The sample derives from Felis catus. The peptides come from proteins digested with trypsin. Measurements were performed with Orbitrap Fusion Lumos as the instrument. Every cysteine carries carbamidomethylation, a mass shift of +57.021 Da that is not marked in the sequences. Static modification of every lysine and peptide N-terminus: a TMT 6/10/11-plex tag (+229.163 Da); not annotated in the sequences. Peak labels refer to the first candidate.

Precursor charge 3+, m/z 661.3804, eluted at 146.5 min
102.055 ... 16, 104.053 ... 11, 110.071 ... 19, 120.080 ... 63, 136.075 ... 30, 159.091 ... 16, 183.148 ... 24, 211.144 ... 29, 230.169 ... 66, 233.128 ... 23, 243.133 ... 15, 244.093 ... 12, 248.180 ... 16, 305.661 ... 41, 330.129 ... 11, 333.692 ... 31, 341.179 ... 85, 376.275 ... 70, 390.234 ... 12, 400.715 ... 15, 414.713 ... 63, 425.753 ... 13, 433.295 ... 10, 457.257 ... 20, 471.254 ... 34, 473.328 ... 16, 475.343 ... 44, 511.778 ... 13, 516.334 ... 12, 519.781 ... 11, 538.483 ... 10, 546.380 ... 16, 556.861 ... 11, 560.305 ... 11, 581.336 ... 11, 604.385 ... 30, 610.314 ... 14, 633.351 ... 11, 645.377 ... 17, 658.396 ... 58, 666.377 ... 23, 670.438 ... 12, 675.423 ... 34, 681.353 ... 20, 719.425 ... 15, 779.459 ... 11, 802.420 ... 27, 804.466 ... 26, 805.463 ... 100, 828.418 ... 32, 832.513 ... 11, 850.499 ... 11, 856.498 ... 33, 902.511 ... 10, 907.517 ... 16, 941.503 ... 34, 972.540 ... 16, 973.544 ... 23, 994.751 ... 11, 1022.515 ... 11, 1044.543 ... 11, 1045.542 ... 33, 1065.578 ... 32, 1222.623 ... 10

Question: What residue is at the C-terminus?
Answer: Lysine [K].

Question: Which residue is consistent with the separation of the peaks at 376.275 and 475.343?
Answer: The observed gap, 99.068, agrees with the residue mass of valine (V), 99.068.

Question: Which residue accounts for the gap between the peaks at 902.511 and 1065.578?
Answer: Delta = 163.067; match: tyrosine (Y) (residue mass 163.063).

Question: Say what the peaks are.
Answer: 376.28 = y1 +K, 475.34 = y2 +V, 604.39 = y3 +E, 675.42 = y4 +A, 804.47 = y5 +E, 658.40 = b4, 805.46 = b5 +F, 902.51 = b6 +P, 1065.58 = b7 +Y, 330.13 = int. EAE, 102.06 = imm(E), 120.08 = imm(F), 136.08 = imm(Y), 230.17 = cleaved tag

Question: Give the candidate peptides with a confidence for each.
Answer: LVSEFPYIEAEVK
Confidence: near certain

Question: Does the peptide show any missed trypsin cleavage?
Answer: The peptide contains none.

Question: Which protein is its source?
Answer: Glycerol-3-phosphate dehydrogenase, mitochondrial (GPD2, A0ABI7ZWU8), residues 563 to 575.

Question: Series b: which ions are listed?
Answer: b4, b5, b6 and b7.